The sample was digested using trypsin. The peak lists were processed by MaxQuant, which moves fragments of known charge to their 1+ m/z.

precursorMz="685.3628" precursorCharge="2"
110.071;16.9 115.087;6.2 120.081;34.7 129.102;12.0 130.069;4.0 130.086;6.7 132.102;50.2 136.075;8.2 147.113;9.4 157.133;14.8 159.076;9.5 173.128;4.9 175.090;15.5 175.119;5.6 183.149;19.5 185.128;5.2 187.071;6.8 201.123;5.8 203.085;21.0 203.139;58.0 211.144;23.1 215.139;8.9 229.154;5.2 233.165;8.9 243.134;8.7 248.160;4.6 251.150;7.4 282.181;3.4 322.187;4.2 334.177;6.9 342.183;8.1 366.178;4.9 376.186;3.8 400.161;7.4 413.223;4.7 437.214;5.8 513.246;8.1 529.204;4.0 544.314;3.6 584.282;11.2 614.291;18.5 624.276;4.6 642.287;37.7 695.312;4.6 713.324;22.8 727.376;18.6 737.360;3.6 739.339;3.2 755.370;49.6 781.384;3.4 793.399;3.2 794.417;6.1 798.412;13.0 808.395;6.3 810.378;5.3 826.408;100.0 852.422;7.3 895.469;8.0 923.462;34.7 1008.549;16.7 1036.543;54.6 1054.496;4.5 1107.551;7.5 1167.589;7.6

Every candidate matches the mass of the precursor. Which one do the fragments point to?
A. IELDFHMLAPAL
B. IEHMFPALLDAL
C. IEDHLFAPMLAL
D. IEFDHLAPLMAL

Which one? D, IEFDHLAPLMAL.

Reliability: high, 99%
Labelled peaks: 132.102: y1; 203.139: y2; 334.177: y3; 544.314: y5; 243.134: b2; 642.287: b5; 755.370: b6; 826.408: b7; 923.462: b8; 1036.543: b9; 1167.589: b10; 185.128: y2-H2O; 624.276: b5-H2O; 737.360: b6-H2O; 808.395: b7-H2O; 215.139: a2; 614.291: a5; 727.376: a6; 798.412: a7; 895.469: a8; 1008.549: a9; 175.090: int(MA-CO); 183.149: int(PL-CO); 203.085: int(MA); 211.144: int(PL); 251.150: int(HL); 282.181: int(LAP); 322.187: int(HLA); 342.183: int(PLM); 366.178: int(DHL); 400.161: int(FDH); 413.223: int(APLM); 437.214: int(DHLA); 513.246: int(FDHL); 529.204: int(EFDH); 110.071: immonium H; 120.081: immonium F